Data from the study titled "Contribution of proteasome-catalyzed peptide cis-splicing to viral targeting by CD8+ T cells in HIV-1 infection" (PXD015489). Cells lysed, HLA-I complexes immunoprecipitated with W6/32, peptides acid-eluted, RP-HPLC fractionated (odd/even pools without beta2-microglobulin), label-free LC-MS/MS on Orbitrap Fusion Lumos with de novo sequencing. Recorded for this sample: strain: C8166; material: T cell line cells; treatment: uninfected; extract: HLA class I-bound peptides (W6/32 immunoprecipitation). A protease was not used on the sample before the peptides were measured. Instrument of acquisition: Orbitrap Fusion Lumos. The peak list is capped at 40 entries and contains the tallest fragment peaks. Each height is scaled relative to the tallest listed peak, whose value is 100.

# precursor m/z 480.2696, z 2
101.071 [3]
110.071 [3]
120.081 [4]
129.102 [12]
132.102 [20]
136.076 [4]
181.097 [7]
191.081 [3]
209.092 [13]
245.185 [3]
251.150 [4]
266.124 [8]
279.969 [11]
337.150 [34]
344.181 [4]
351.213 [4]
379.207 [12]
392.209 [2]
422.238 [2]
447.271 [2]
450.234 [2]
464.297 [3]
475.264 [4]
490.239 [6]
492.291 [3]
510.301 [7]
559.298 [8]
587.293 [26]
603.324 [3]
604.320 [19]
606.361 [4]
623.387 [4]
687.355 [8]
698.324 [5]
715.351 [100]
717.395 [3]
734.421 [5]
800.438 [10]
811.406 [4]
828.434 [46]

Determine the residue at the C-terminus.
Leucine or isoleucine (L/I).

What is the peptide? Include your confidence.
[-17.0265]-QPQLHQLL
Confidence: 99%

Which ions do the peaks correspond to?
{"b6": 715.351, "b7": 828.434, "b3": 337.150, "b5": 587.293, "y1": 132.102, "internal-PQLHQ": 604.320, "b2": 209.092, "internal-QLH": 379.207, "a7": 800.438, "a5": 559.298, "internal-HQ": 266.124, "a6": 687.355, "y4": 510.301, "a2": 181.097, "b6-17": 698.324, "y6-17": 734.421, "y5-17": 606.361, "b7-17": 811.406, "internal-LH": 251.150, "y5": 623.387, "Imm-H": 110.071, "Imm-Q": 101.071, "y4-18": 492.291, "b2-18": 191.081, "y2": 245.185, "a4": 422.238, "b4": 450.234}

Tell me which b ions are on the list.
b2, b3, b4, b5, b6 and b7.